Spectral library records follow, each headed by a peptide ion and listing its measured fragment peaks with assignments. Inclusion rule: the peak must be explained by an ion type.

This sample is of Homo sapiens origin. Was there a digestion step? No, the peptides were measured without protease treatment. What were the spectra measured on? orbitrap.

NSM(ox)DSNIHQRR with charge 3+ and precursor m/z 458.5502
1) [1259.598, 20] <y10>
2) [1195.595, 61] <y10-CH4SO>
3) [1172.562, 27] <y9>
4) [1108.560, 49] <y9-CH4SO>
5) [1025.524, 100] <y8>
6) [910.497, 88] <y7>
7) [579.308, 4] <y4-NH3>
8) [504.753, 8] <y8-NH3++>
9) [504.258, 4] <y8-H2O++>
10) [412.235, 6] <y6++>
11) [298.672, 5] <y4++>
12) [175.120, 15] <y1>
13) [174.087, 11] <a2>
14) [110.072, 4] <imm. H>
ID confidence: 0.99

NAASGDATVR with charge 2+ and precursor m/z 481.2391
1) [776.390, 100] <y8>
2) [758.376, 4] <y8-H2O>
3) [705.354, 91] <y7>
4) [618.325, 36] <y6>
5) [561.302, 10] <y5>
6) [446.273, 32] <y4>
7) [257.126, 18] <b3>
8) [240.098, 13] <b3-NH3>
9) [239.114, 4] <b3-H2O>
10) [186.088, 65] <b2>
11) [175.120, 18] <y1>
12) [169.061, 6] <b2-NH3>
13) [159.077, 6] <internal AS>
14) [158.093, 68] <a2>
15) [143.082, 13] <internal AA>
16) [141.066, 22] <internal AS-H2O>
17) [115.087, 8] <internal AA-CO>
18) [88.040, 21] <imm. D>
19) [87.056, 9] <a1>
20) [74.061, 4] <imm. T>
21) [72.082, 7] <imm. V>
ID confidence: 0.99

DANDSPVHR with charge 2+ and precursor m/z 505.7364
1) [824.406, 40] <y7>
2) [710.356, 44] <y6>
3) [595.331, 85] <y5>
4) [508.301, 100] <y4>
5) [312.178, 26] <y2>
6) [187.072, 45] <b2>
7) [175.120, 75] <y1>
8) [159.077, 78] <a2>
9) [110.072, 50] <imm. H>
10) [88.040, 28] <a1>
11) [87.056, 46] <imm. N>
ID confidence: 0.99

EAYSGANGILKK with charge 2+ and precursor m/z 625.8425
1) [1121.617, 9] <y11>
2) [1050.595, 52] <y10>
3) [1032.583, 4] <y10-H2O>
4) [887.531, 100] <y9>
5) [800.500, 54] <y8>
6) [743.474, 10] <y7>
7) [732.285, 6] <b8-H2O>
8) [672.443, 13] <y6>
9) [558.393, 8] <y5>
10) [400.750, 5] <y8++>
11) [388.290, 9] <y3>
12) [364.147, 5] <b3>
13) [346.135, 7] <b3-H2O>
14) [275.208, 12] <y2>
15) [251.103, 7] <internal YS>
16) [223.108, 8] <internal YS-CO>
17) [201.087, 31] <b2>
18) [183.077, 12] <b2-H2O>
19) [173.093, 22] <a2>
20) [147.113, 15] <y1>
21) [136.076, 87] <imm. Y>
22) [130.087, 9] <y1-NH3>
23) [129.102, 21] <y1-H2O>
24) [102.055, 4] <a1>
ID confidence: 0.99

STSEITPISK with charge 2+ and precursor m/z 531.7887
1) [874.488, 100] <y8>
2) [856.471, 20] <y8-H2O>
3) [787.457, 31] <y7>
4) [769.449, 8] <y7-H2O>
5) [658.415, 73] <y6>
6) [545.330, 66] <y5>
7) [444.283, 99] <y4>
8) [387.150, 9] <b4-H2O>
9) [258.109, 19] <b3-H2O>
10) [234.145, 29] <y2>
11) [217.082, 40] <internal SE>
12) [201.124, 8] <internal IS>
13) [199.072, 13] <internal SE-H2O>
14) [189.087, 77] <b2>
15) [171.077, 36] <b2-H2O>
16) [161.092, 69] <a2>
17) [147.113, 8] <y1>
18) [129.103, 9] <y1-H2O>
19) [86.097, 30] <imm. L/I>
20) [84.045, 7] <imm. E-H2O>
21) [74.060, 7] <imm. T>
ID confidence: 0.99

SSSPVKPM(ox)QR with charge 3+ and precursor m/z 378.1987
1) [1045.549, 8] <y9>
2) [958.515, 20] <y8>
3) [894.518, 19] <y8-CH4SO>
4) [871.475, 100] <y7>
5) [807.484, 18] <y7-CH4SO>
6) [774.433, 22] <y6>
7) [710.431, 7] <y6-CH4SO>
8) [675.361, 50] <y5>
9) [611.363, 17] <y5-CH4SO>
10) [547.267, 60] <y4>
11) [483.267, 34] <y4-CH4SO>
12) [274.137, 6] <y4++>
13) [244.093, 7] <b3-H2O>
14) [228.171, 5] <internal VK>
15) [197.129, 11] <internal PV>
16) [185.092, 9] <internal SP>
17) [175.120, 13] <y1>
18) [175.072, 16] <b2>
19) [169.134, 19] <internal PV-CO>
20) [157.097, 8] <internal SP-CO>
21) [157.061, 13] <b2-H2O>
22) [147.077, 29] <a2>
23) [84.082, 12] <imm. K-NH3>
24) [84.045, 11] <imm. Q-NH3>
ID confidence: 0.99